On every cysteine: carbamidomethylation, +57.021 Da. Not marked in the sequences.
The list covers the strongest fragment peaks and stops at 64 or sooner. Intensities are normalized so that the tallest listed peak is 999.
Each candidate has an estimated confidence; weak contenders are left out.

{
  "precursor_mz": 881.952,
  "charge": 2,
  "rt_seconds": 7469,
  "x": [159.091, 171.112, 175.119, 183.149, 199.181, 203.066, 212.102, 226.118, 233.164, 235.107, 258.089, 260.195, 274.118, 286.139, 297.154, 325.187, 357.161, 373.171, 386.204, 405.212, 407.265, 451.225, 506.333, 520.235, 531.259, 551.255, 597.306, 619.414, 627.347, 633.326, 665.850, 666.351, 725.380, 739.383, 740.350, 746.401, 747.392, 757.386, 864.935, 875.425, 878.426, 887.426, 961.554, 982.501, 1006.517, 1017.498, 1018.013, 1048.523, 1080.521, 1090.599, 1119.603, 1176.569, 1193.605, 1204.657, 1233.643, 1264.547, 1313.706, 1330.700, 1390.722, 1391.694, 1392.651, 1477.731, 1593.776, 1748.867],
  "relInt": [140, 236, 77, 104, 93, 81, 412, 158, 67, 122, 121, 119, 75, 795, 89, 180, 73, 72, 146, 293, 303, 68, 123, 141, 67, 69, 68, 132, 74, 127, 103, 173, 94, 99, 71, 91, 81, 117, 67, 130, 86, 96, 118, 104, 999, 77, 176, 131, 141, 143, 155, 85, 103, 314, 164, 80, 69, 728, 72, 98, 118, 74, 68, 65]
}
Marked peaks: y2+ = 260.195; y3+ = 407.265; y4+ = 506.333; y5+ = 619.414; y8+ = 961.554; y9+ = 1090.599; y10+ = 1204.657; y11+ = 1390.722; y12++ = 739.383; b2+ = 171.112; b3+ = 286.139; b4+ = 373.171; imm W = 159.091
What it could be: {"GLDSWNEDQVLVFLK": 0.99}
Calculated monoisotopic mass: 1761.8938 Da | Backbone bonds with an ion: 10 of 14 | Neutral mass: 1761.889 Da

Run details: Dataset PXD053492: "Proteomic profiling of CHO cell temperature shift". Sample origin: Cricetulus griseus. Experimental condition: strain: CHO-K1 (monoclonal antibody producing); material: cells; medium: SFM-II; treatment: 37 °C (no shift). Digested with trypsin. The measurements used Orbitrap Eclipse as the mass spectrometer and HCD for fragmentation.